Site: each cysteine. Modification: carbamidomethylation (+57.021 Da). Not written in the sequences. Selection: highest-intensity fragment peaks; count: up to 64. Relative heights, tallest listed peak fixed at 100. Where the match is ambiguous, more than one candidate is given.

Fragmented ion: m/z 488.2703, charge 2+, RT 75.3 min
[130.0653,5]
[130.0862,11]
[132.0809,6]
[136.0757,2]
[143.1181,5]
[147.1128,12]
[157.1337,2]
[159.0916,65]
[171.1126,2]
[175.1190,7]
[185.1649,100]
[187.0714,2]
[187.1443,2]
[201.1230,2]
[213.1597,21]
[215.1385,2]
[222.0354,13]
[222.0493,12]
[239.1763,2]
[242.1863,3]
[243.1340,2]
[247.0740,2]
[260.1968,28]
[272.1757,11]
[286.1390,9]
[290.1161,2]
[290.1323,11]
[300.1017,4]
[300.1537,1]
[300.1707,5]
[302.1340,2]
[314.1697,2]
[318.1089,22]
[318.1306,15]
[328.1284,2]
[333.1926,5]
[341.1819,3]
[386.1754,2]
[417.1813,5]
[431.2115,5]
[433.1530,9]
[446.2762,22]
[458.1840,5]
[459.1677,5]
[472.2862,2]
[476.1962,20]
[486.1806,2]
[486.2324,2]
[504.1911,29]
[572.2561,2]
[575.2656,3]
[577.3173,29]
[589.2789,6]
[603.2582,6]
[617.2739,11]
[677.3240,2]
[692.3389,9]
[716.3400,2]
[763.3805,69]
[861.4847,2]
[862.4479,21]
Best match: IVADMWLK (99%)
Modified residues: none
Chemical formula: C46H74N10O11S
Error: +0.1 ppm
Explained intensity: 74%
Backbone bonds with an ion: 7 of 7
Species: Cajanus cajan
Neutral mass: 974.526 Da
Order not shown by the fragments: none
Annotation:
130.09  y_1-NH3
143.12  internal VA-CO
147.11  y_1
159.09  imm. W
171.11  internal VA
185.16  a_2
187.07  internal AD
213.16  b_2
242.19  y_2-H2O
247.07  internal DM
260.20  y_2
272.18  internal WL-CO
286.14  internal VAD
300.17  internal WL
318.11  internal ADM
417.18  internal VADM
431.21  internal MWL
433.15  internal DMW
446.28  y_3
504.19  internal ADMW
577.32  y_4
692.34  y_5
716.34  b_6
763.38  y_6
862.45  y_7

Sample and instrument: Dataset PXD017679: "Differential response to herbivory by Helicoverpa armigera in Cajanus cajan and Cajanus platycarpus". Organism(s): Cajanus cajan. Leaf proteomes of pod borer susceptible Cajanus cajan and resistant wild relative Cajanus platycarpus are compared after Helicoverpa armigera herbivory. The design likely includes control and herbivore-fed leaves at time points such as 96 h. Experimental condition: material: leaf. Protein digestion was performed with trypsin. Spectrometer: Q Exactive HF.